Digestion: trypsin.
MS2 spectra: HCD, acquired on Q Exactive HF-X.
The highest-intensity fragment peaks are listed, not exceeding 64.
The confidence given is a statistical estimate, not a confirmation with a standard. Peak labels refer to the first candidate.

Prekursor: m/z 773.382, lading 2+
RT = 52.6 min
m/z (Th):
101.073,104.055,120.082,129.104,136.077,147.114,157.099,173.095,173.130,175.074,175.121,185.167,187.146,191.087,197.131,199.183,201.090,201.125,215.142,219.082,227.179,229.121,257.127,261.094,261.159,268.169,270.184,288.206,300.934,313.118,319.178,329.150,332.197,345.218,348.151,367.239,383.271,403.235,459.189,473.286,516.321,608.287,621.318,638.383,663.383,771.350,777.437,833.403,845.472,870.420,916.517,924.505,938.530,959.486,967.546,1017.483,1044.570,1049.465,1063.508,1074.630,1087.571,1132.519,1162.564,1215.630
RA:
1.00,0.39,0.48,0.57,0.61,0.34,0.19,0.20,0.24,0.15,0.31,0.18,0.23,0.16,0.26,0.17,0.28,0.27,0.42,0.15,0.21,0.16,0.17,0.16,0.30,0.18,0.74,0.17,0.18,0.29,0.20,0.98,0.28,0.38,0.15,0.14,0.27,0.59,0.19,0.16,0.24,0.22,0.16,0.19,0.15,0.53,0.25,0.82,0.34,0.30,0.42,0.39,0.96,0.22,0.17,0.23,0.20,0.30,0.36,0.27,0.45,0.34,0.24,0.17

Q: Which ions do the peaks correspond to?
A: 147.114 (y1); 261.159 (y2); 332.197 (y3); 403.235 (y4); 516.321 (y5); 777.437 (y7); 924.505 (y8); 1087.571 (y9); 1215.630 (y10); 459.189 (b4); 129.104 (y1-H2O); 313.118 (b3-H2O); 175.074 (a2); 257.127 (AAN internal); 101.073 (immonium Q); 120.082 (immonium F); 136.077 (immonium Y)

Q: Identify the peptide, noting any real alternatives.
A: DSQQYFNFIAANK
Confidence: 99%
Likely also present: VEDTGQAGAWLVSGR (2+, m/z 773.39): 175.121 (y1); 229.121 (b2); 319.178 (y3); 845.472 (y8); 916.517 (y9); 1044.570 (y10)